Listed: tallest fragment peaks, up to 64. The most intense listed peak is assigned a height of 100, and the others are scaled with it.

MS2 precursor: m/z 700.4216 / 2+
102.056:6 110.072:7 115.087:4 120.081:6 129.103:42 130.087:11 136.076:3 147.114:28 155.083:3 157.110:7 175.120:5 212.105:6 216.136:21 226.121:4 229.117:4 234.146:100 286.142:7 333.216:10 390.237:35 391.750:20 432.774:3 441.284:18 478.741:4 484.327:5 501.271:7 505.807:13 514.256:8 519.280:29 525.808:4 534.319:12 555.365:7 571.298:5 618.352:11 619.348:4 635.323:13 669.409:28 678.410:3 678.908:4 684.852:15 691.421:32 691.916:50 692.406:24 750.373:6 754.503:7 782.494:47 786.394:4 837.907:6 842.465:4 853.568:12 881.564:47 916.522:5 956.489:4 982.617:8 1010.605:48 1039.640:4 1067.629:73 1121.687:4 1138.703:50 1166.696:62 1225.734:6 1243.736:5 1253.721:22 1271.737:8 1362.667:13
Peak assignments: 102.056 [imm. E], 129.103 [y1-H2O], 130.087 [y1-NH3], 147.114 [y1], 216.136 [y2-H2O], 234.146 [y2], 286.142 [internal VEG], 333.216 [y3], 390.237 [y4], 391.750 [b7++], 432.774 [b8-NH3++], 441.284 [b8++], 484.327 [b4], 501.271 [y5-H2O], 505.807 [b9++], 519.280 [y5], 525.808 [b10-NH3++], 534.319 [b10++], 555.365 [b5], 618.352 [y6], 669.409 [b6], 691.421 [parent-H2O++], 754.503 [a7], 782.494 [b7], 853.568 [a8], 881.564 [b8], 916.522 [y9], 982.617 [a9], 1010.605 [b9], 1039.640 [a10], 1067.629 [b10], 1138.703 [a11], 1166.696 [b11], 1225.734 [y12-H2O], 1243.736 [y12], 1253.721 [b12]
First choice: RTLLANLVEGVSK (0.99)
Calculated monoisotopic mass: 1398.8195 Da
Error: +6.6 ppm
Share of listed intensity explained: 79%
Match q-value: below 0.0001
From protein: Large ribosomal subunit protein uL6 (rplF, A0A4P6HSQ8)
Protein positions: 69-81
Stretches of unproven order: T2-L4

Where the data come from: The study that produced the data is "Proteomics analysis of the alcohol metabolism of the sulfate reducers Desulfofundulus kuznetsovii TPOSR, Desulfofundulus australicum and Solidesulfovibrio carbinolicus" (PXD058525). Recorded for this sample: material: cells; genotype: wild type; treatment: electron donor: ethanol; dose: 20 mM; medium: sulfate basal medium with cobalt and vitamin B12; time: mid-exponential phase. Digestion was done with trypsin. Data were collected with HCD fragmentation on Orbitrap Exploris 480.